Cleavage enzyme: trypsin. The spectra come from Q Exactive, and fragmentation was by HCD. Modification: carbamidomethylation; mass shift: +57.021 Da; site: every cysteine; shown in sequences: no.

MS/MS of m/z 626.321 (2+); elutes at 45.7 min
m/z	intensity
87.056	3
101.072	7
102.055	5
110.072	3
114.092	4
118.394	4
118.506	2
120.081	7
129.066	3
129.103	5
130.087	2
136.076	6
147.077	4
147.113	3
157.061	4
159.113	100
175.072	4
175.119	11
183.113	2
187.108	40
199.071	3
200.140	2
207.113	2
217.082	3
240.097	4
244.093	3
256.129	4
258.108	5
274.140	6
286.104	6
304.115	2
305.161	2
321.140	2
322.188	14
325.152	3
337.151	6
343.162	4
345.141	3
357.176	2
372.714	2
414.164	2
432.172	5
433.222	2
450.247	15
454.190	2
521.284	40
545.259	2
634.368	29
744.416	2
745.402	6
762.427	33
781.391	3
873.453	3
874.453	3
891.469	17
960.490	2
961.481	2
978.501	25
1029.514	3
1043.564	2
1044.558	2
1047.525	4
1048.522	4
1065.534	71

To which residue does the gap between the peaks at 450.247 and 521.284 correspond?
Peak-to-peak difference 71.037; matches alanine (A), residue mass 71.037.

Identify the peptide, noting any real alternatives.
SVSSEQLAQFR
Confidence in the match: 99%

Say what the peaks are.
175.119 y1; 322.188 y2; 450.247 y3; 521.284 y4; 634.368 y5; 762.427 y6; 891.469 y7; 978.501 y8; 1065.534 y9; 187.108 b2; 274.140 b3; 305.161 y2-17; 433.222 y3-17; 745.402 y6-17; 873.453 y7-18; 960.490 y8-18; 961.481 y8-17; 1047.525 y9-18; 256.129 b3-18; 343.162 b4-18; 159.113 a2; 147.077 int SS-28; 157.061 int SS-18; 175.072 int SS; 199.071 int SE-18; 217.082 int SE; 240.097 int EQ-18; 258.108 int EQ; 286.104 int SSE-18; 304.115 int SSE; 345.141 int SEQ; 432.172 int SSEQ; 101.072 imm. Q; 102.055 imm. E; 120.081 imm. F; 874.453 y7-18 M+1; 1048.522 y9-18 M+1

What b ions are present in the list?
b2 and b3.

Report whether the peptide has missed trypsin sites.
Missed sites: 0.

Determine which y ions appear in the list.
y1, y2, y3, y4, y5, y6, y7, y8 and y9.